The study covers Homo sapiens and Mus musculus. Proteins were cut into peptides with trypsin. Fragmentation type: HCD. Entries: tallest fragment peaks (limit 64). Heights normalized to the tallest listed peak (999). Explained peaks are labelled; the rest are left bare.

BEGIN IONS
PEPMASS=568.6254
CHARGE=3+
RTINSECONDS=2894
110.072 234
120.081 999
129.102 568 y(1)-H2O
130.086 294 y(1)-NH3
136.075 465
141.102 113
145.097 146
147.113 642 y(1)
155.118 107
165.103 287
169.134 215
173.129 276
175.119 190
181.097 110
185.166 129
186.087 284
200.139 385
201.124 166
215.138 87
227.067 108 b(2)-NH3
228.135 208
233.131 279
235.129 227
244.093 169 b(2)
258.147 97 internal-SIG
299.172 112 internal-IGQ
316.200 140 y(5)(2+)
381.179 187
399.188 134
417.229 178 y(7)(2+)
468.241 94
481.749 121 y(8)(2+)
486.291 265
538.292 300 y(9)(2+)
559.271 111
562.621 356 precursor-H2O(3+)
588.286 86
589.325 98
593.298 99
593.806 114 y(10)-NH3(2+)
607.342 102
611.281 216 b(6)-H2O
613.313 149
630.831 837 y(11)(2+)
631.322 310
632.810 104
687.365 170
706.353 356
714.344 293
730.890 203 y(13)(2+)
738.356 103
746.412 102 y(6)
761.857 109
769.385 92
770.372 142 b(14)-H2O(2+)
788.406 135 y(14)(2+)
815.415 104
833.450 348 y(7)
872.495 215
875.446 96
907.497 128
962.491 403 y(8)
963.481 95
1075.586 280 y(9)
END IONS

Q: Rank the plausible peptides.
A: QDSIGQLESDLRNTK
Match confidence: confident, 99%
Alternative assignments: nothing close